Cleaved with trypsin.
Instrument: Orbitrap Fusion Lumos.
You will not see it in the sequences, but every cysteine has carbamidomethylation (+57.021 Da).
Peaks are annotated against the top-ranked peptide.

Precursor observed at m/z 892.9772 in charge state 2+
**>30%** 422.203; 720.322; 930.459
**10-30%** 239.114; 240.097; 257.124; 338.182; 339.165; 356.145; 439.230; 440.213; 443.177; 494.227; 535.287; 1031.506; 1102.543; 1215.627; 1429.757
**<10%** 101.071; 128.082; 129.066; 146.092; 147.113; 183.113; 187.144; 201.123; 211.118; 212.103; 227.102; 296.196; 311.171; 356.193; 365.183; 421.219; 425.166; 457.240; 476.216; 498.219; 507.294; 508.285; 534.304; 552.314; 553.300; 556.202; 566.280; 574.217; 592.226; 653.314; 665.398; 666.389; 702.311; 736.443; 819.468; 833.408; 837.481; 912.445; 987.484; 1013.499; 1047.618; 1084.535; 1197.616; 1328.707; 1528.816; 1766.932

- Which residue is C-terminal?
  Lysine, K.

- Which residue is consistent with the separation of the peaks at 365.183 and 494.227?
  Difference 129.044, in line with glutamate (E) (residue mass 129.043).

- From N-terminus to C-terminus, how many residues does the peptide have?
  Residues: 16.

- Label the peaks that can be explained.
  101.071 -> a_1, 147.113 -> y_1, 183.113 -> internal VT-H2O, 201.123 -> internal VT, 227.102 -> internal PE, 239.114 -> b_2-H2O, 240.097 -> b_2-NH3, 257.124 -> b_2, 338.182 -> b_3-H2O, 339.165 -> b_3-NH3, 356.145 -> internal PEE, 356.193 -> b_3, 365.183 -> y_3, 439.230 -> b_4-H2O, 440.213 -> b_4-NH3, 443.177 -> internal PEES, 457.240 -> b_4, 476.216 -> y_4-H2O, 494.227 -> y_4, 552.314 -> b_5-H2O, 553.300 -> b_5-NH3, 566.280 -> internal PLPEE, 574.217 -> internal PEESM, 653.314 -> internal PLPEES, 665.398 -> b_6-H2O, 702.311 -> y_6-H2O, 720.322 -> y_6, 833.408 -> y_7, 837.481 -> b_8-H2O, 912.445 -> y_8-H2O, 930.459 -> y_8, 1013.499 -> y_9-H2O, 1031.506 -> y_9, 1047.618 -> b_10-H2O, 1084.535 -> y_10-H2O, 1102.543 -> y_10, 1197.616 -> y_11-H2O, 1215.627 -> y_11, 1328.707 -> y_12, 1429.757 -> y_13, 1528.816 -> y_14

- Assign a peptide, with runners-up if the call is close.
  QQVTILATPLPEESMK
How sure: 0.99
Lower-ranked matches: none close

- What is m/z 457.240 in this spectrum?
  The signal at m/z 457.240 corresponds to b_4, namely the first 4 residues (QQVT), charge 1+.

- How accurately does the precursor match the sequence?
  From the calculated m/z, 892.9768, an error of +0.5 ppm follows.

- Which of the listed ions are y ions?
  y1, y3, y4, y6, y7, y8, y9, y10, y11, y12, y13 and y14.

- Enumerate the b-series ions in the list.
  b2, b3 and b4.